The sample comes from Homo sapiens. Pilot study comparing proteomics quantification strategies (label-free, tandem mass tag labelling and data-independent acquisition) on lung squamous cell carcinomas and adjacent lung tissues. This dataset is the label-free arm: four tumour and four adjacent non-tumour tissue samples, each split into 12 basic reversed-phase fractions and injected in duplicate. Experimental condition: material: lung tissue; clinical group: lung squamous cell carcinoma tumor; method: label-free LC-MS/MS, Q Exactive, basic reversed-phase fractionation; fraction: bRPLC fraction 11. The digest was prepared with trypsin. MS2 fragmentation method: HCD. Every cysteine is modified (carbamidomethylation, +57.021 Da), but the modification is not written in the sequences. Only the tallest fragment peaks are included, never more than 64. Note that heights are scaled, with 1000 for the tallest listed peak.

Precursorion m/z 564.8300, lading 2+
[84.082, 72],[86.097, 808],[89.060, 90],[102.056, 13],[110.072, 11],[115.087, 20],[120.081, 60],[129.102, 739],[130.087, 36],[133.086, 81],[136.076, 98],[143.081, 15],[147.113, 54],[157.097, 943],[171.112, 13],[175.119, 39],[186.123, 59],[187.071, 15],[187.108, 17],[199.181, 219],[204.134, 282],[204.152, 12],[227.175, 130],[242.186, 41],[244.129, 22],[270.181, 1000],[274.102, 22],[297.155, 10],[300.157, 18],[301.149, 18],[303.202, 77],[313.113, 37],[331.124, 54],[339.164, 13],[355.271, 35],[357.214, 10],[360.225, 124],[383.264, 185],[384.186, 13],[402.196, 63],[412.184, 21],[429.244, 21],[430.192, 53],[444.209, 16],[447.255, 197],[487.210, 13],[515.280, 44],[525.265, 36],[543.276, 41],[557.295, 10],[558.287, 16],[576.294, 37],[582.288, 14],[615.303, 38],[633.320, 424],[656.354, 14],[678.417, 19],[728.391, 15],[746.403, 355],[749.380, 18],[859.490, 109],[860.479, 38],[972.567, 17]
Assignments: 147.11 y1, 204.13 y2, 303.20 y3, 360.23 y4, 447.26 y5, 576.29 y6, 633.32 y7, 746.40 y8, 859.49 y9, 972.57 y10, 157.10 b1, 270.18 b2, 383.26 b3, 130.09 y1-NH3, 186.12 y2-H2O, 187.11 y2-NH3, 429.24 y5-H2O, 558.29 y6-H2O, 615.30 y7-H2O, 728.39 y8-H2O, 129.10 a1, 242.19 a2, 355.27 a3, 171.11 int IG, 187.07 int GE, 199.18 int LI-CO, 227.18 int LI, 244.13 int SGV, 274.10 int GES, 300.16 int IGE, 301.15 int SGVG, 331.12 int GESG, 84.08 imm K-NH3, 86.10 imm L/I, 102.06 imm E
Proposed peptide: [+43.0058]-ILIIGESGVGK
Confidence: probable
Modified residues: carbamylation on the N-terminus; Molecular formula: C50H89N13O16; Precursor error: -8.5 ppm; Intensity explained: 87%; Protein match: Ras-related protein Rab-18 (RAB18, Q9NP72); Residues: 11-21; Measured neutral mass: 1127.645 Da; Residues the ladder does not order: none